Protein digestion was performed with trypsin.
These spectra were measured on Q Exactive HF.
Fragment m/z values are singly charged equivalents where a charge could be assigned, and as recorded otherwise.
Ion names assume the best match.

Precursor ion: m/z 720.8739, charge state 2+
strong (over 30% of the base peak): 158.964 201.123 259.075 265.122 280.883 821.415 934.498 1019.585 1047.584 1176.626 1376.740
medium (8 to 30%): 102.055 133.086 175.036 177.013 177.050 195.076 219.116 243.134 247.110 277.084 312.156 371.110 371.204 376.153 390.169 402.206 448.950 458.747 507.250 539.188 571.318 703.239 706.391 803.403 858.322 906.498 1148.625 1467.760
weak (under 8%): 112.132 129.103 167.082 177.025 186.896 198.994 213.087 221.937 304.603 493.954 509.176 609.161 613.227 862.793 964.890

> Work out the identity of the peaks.
y2 +M(+15.99)V at 265.122, y4 +LE at 507.250, b3 +RVD at 371.204, b5 +TV at 571.318, b7 +YS at 821.415, b8 +L at 934.498, b9 +L at 1047.584, b10 +E at 1176.626, y2-64 at 201.123, y2-18 at 247.110, y3-18 at 376.153, b7-18 at 803.403, b7-18^2 at 402.206, b8-18^2 at 458.747, a8 at 906.498, a9 at 1019.585, a10 at 1148.625, internal LE at 243.134, internal EM(+15.99)-18 at 259.075, internal EM(+15.99) at 277.084, internal LEM(+15.99) at 390.169, immonium E at 102.055

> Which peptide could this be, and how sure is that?
RVDTVYSLLEM(+15.99)V (confidence 99%)

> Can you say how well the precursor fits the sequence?
Theoretical m/z 720.8738; mass error +0.2 ppm.

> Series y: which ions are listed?
y2 and y4.